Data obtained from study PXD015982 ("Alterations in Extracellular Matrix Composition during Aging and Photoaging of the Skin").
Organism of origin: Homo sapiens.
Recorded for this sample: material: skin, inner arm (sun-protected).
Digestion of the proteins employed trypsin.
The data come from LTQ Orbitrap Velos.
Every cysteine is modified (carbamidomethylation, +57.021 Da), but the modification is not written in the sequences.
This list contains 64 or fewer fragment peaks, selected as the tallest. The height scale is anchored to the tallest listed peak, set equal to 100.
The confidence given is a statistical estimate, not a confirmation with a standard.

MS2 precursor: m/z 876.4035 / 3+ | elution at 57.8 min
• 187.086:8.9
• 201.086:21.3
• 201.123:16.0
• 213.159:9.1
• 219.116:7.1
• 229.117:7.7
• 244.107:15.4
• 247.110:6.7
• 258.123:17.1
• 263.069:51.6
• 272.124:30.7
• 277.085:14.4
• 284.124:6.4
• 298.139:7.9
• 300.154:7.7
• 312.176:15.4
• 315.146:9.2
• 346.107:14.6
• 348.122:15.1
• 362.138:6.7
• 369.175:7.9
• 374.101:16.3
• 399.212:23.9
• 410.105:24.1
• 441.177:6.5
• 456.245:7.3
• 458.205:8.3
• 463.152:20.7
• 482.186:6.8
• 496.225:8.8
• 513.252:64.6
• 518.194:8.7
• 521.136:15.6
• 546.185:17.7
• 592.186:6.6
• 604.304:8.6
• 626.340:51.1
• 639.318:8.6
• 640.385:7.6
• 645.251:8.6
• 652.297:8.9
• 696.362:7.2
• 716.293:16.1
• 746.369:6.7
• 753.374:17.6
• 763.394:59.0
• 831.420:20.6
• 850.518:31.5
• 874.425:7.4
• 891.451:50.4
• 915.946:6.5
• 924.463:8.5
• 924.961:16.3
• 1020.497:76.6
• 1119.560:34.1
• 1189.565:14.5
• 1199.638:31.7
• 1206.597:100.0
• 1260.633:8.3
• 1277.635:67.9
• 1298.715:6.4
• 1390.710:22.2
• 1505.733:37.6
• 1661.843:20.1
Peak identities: 312.176 [y2 +HR] | 399.212 [y3 +S] | 513.252 [y4 +N] | 626.340 [y5 +I] | 763.394 [y6 +H] | 891.451 [y7 +Q] | 1020.497 [y8 +E] | 1119.560 [y9 +V] | 1206.597 [y10 +S] | 1277.635 [y11 +A] | 639.318 [y11^2] | 1390.710 [y12 +L] | 1505.733 [y13 +D] | 753.374 [y13^2] | 1661.843 [y15 +GV] | 831.420 [y15^2] | 924.463 [y16^2 +W] | 201.086 [b2 +AE] | 348.122 [b3 +M(ox)] | 463.152 [b4 +D] | 496.225 [y4-17] | 746.369 [y6-17] | 874.425 [y7-17] | 1189.565 [y10-17] | 915.946 [y16-17^2] | 284.124 [b3-64] | 546.185 [b5-64] | 645.251 [b6-64] | 716.293 [b7-64] | 201.123 [internal DL-28] | 219.116 [internal M(ox)V-28] | 229.117 [internal DL] | 244.107 [internal WG] | 247.110 [internal M(ox)V] | 258.123 [internal AW] | 263.069 [internal M(ox)D] | 272.124 [internal GVD] | 277.085 [internal EM(ox)] | 300.154 [internal DLA] | 315.146 [internal AWG] | 362.138 [internal DM(ox)V] | 410.105 [internal M(ox)DM(ox)] | 458.205 [internal WGVD] | 924.961 [y16^2 iso1]
Suggested sequence: AEM(ox)DM(ox)VAWGVDLASVEQHINSHR
ID confidence: high, 99%
Could also be: -
Calculated mass: 2626.1904 Da | Mass error: -0.7 ppm | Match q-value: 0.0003 | From protein: Desmoplakin (DSP, P15924) | Taxon: Homo sapiens | Precursor neutral mass: 2626.189 Da